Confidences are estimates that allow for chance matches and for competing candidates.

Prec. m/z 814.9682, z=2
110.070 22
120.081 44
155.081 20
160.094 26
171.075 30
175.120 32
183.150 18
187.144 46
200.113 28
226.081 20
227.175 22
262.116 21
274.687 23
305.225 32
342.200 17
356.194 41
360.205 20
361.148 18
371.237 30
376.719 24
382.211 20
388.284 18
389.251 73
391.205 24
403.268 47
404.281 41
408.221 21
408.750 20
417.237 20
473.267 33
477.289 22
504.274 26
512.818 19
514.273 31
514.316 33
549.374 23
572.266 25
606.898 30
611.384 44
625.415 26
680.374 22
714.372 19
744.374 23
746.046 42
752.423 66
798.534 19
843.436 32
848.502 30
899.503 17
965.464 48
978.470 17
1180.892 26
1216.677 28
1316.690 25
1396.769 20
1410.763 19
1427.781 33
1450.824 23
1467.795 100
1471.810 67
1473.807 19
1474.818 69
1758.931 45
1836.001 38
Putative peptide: [+304.2071]-YGVQFLLDTLR
Assignment confidence: 90%
Formula: C70[13C]7H122N16[15N]2O20 | Monoisotopic mass: 1627.9258 Da | Bonds covered: 5 of 10 | Source protein: Neurobeachin-like protein 1 (NBEAL1, Q6ZS30) | Protein positions: 1040-1050 | Species: Homo sapiens | Stretches of unproven order: Y1-Q4, T9-L10
Labelled peaks:
110.070 22 unassigned
120.081 44 imm(F)
155.081 20 unassigned
160.094 26 unassigned
171.075 30 unassigned
175.120 32 y1
183.150 18 unassigned
187.144 46 unassigned
200.113 28 unassigned
226.081 20 unassigned
227.175 22 unassigned
262.116 21 unassigned
274.687 23 unassigned
305.225 32 unassigned
342.200 17 unassigned
356.194 41 unassigned
360.205 20 unassigned
361.148 18 unassigned
371.237 30 y3-H2O
376.719 24 unassigned
382.211 20 unassigned
388.284 18 unassigned
389.251 73 y3
391.205 24 unassigned
403.268 47 unassigned
404.281 41 unassigned
408.221 21 unassigned
408.750 20 unassigned
417.237 20 unassigned
473.267 33 unassigned
477.289 22 unassigned
504.274 26 y4
512.818 19 unassigned
514.273 31 unassigned
514.316 33 unassigned
549.374 23 unassigned
572.266 25 unassigned
606.898 30 unassigned
611.384 44 unassigned
625.415 26 unassigned
680.374 22 unassigned
714.372 19 unassigned
744.374 23 unassigned
746.046 42 unassigned
752.423 66 b4
798.534 19 unassigned
843.436 32 unassigned
848.502 30 unassigned
899.503 17 b5
965.464 48 unassigned
978.470 17 unassigned
1180.892 26 unassigned
1216.677 28 unassigned
1316.690 25 unassigned
1396.769 20 unassigned
1410.763 19 unassigned
1427.781 33 unassigned
1450.824 23 unassigned
1467.795 100 unassigned
1471.810 67 unassigned
1473.807 19 unassigned
1474.818 69 unassigned
1758.931 45 unassigned
1836.001 38 unassigned

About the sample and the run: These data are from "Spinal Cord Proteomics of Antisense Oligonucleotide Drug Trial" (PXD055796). The origin of the sample is Homo sapiens. Sample conditions: run type: fraction series; material: spinal cord tissue; extract: high-pH reversed-phase peptide fraction; fraction: 28. Protein digestion was performed with trypsin. Which instrument and fragmentation? Orbitrap Astral and HCD.